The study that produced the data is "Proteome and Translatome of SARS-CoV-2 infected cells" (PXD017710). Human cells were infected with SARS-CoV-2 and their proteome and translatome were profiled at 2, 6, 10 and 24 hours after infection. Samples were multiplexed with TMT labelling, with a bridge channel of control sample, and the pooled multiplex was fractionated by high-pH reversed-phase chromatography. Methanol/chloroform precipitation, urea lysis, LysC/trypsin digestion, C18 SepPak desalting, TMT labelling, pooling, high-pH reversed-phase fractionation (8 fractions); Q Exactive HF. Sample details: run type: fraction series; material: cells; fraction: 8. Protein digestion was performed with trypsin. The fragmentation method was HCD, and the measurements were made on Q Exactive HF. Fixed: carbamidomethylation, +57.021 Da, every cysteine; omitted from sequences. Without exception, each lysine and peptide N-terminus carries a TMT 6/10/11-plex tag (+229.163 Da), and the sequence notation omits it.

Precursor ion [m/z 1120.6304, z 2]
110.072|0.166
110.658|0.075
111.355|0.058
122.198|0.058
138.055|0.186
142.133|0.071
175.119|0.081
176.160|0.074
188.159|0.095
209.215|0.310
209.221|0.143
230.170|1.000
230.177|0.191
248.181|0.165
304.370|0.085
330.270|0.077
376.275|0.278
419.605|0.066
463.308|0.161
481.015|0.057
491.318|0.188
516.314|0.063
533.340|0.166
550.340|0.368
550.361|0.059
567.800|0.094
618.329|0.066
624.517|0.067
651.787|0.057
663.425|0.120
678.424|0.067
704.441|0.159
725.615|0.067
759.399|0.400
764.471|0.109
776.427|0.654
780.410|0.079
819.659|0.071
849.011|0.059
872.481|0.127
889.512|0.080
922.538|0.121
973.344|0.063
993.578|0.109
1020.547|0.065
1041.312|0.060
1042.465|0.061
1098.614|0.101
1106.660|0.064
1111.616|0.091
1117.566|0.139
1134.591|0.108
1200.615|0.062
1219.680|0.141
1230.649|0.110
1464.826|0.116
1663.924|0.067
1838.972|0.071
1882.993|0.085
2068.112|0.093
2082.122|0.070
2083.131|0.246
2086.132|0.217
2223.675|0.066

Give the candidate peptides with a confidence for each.
FRQDLMNIAGTTLSSK [high]

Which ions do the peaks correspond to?
230.170 is cleaved tag, 376.275 is y(1)+, 463.308 is y(2)+, 516.314 is b(2)-NH3+, 533.340 is b(2)+, 550.340 is y(3)+, 663.425 is y(4)+, 759.399 is b(4)-NH3+, 764.471 is y(5)+, 776.427 is b(4)+, 780.410 is b(12)-H2O++, 872.481 is b(5)-NH3+, 889.512 is b(5)+, 922.538 is y(7)+, 993.578 is y(8)+, 1020.547 is b(6)+, 1106.660 is y(9)+, 1111.616 is p-H2O++, 1117.566 is b(7)-NH3+, 1134.591 is b(7)+, 1230.649 is b(8)-NH3+, 1464.826 is y(12)+